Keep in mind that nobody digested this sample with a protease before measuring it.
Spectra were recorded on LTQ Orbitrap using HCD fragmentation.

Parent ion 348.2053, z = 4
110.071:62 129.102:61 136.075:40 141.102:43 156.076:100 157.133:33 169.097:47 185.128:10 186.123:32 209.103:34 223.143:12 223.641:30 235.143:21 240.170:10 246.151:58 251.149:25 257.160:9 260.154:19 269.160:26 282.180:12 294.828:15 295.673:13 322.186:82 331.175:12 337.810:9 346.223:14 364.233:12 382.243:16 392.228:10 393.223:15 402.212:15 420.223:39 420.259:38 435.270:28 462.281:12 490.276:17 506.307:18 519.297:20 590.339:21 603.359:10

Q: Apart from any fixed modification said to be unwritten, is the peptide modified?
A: No.

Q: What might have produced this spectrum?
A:
  AGKYVPAIAHLIH (almost certain)

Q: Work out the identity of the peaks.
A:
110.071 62 immonium H
129.102 61 unassigned
136.075 40 immonium Y
141.102 43 unassigned
156.076 100 y1+
157.133 33 unassigned
169.097 47 unassigned
185.128 10 unassigned
186.123 32 unassigned
209.103 34 unassigned
223.143 12 unassigned
223.641 30 unassigned
235.143 21 y6+++
240.170 10 unassigned
246.151 58 unassigned
251.149 25 y2-H2O+
257.160 9 b3+
260.154 19 unassigned
269.160 26 y2+
282.180 12 internal PAI
294.828 15 unassigned
295.673 13 y5++
322.186 82 internal IAH
331.175 12 unassigned
337.810 9 unassigned
346.223 14 unassigned
364.233 12 y3-H2O+
382.243 16 y3+
392.228 10 a4+
393.223 15 internal AIAH
402.212 15 b4-H2O+
420.223 39 b4+
420.259 38 unassigned
435.270 28 internal IAHL
462.281 12 unassigned
490.276 17 internal PAIAH
506.307 18 unassigned
519.297 20 unassigned
590.339 21 y5+
603.359 10 internal PAIAHL

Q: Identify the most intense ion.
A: For m/z 156.076, the assignment is y1+: the last residue (H), charge 1+.

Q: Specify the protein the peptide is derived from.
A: Probable serine carboxypeptidase CPVL (CPVL, Q9H3G5), residues 206 to 218.